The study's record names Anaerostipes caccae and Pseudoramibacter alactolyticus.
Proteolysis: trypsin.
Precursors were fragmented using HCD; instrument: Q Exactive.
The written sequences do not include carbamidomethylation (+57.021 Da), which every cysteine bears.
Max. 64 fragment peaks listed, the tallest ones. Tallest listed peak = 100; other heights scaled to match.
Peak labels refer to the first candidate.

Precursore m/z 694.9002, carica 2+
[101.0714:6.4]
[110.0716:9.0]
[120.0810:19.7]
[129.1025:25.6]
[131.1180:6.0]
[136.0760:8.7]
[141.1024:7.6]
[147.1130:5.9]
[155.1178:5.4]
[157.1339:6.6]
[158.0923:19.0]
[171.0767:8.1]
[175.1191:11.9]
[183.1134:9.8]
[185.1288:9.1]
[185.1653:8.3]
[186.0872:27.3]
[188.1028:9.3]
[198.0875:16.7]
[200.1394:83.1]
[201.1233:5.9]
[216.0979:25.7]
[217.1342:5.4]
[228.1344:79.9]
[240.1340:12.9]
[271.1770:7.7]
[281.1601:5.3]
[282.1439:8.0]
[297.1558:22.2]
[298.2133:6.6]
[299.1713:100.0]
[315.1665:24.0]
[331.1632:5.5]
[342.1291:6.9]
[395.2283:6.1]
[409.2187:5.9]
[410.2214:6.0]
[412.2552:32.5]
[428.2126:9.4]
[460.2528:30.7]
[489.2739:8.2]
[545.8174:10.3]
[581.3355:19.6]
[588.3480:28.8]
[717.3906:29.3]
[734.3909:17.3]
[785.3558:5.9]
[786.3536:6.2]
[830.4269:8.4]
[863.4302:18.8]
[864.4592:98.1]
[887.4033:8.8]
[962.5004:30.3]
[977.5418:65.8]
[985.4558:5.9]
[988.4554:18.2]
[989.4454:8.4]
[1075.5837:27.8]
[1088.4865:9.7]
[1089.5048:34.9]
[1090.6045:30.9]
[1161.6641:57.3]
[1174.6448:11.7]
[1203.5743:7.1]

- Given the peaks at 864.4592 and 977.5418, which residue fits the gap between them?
  That is a gap of 113.0826, so it matches leucine or isoleucine (L/I) (residue mass 113.0841).

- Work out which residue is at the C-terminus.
  R, arginine.

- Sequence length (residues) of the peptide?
  12 residues long.

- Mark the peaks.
  120.0810  imm(F)
157.1339  int(IA-CO)
158.0923  y_1-NH3+
175.1191  y_1+
185.1288  int(IA)
200.1394  a_2+
228.1344  b_2+
271.1770  a_3+
281.1601  b_3-H2O+
282.1439  b_3-NH3+
298.2133  int(IAL)
299.1713  b_3+
395.2283  b_4-NH3+
412.2552  b_4+
460.2528  y_4+
489.2739  y_8++
545.8174  y_9++
581.3355  y_10++
588.3480  y_5+
717.3906  y_6+
864.4592  y_7+
977.5418  y_8+
1161.6641  y_10+

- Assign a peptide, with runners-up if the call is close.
  NIALIFEKPSTR
Certainty: secure, 99%
Alternative assignments: none found
Likely co-fragmented peptide: NTVIVEGANMLTK, 2+, precursor 695.38. Ions: y_1+ 147.1130, b_2+ 216.0979, b_3+ 315.1665, y_7+ 734.3909, y_8+ 863.4302, y_9+ 962.5004, y_10+ 1075.5837, y_11+ 1174.6448